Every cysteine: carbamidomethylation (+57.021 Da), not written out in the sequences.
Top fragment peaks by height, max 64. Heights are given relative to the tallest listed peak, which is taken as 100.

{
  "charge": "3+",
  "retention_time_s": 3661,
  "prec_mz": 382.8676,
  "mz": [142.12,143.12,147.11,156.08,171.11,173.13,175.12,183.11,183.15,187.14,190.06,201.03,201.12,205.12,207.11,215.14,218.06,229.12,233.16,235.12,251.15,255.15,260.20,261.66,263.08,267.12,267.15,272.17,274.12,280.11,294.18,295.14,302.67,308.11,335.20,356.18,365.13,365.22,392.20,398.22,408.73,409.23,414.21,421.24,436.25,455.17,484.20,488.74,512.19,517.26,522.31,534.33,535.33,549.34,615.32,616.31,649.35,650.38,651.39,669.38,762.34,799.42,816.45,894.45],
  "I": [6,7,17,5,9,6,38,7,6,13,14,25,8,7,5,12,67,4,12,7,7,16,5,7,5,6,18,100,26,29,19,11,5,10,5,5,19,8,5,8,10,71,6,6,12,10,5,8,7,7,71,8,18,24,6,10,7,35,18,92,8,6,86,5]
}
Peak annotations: 175.12 -> y1; 272.17 -> y2; 409.23 -> y3; 205.12 -> y3 2+; 522.31 -> y4; 261.66 -> y4 2+; 669.38 -> y5; 335.20 -> y5 2+; 816.45 -> y6; 408.73 -> y6 2+; 488.74 -> y7 2+; 517.26 -> y8 2+; 171.11 -> b2; 255.15 -> y2-NH3; 392.20 -> y3-NH3; 799.42 -> y6-NH3; 143.12 -> a2; 190.06 -> GC-CO internal; 218.06 -> GC internal; 235.12 -> HP internal; 251.15 -> LH internal; 267.15 -> FF-CO internal; 280.11 -> CF-CO internal; 295.14 -> FF internal; 308.11 -> CF internal; 365.13 -> GCF internal; 398.22 -> FLH internal; 455.17 -> CFF internal; 512.19 -> GCFF internal
Call: IGCFFLHPR
Confidence in the match: high
Runners-up: none close
Chemical formula: C54H79N15O11S | Monoisotopic mass: 1145.5804 Da | Share of listed intensity explained: 67% | From protein: E3 SUMO-protein ligase ZNF451 (ZNF451, Q9Y4E5) | Species: Homo sapiens | Residues whose order the peaks leave open: none

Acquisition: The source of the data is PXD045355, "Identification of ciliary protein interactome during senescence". The sample analysed here came from Homo sapiens. Sample conditions: strain: RPTEC/TERT1; material: renal proximal tubular epithelial cells; genotype: APEX2 only; extract: streptavidin enrichment of biotinylated proteins. Proteins were subjected to digestion with trypsin. Instrument for these spectra: Q Exactive.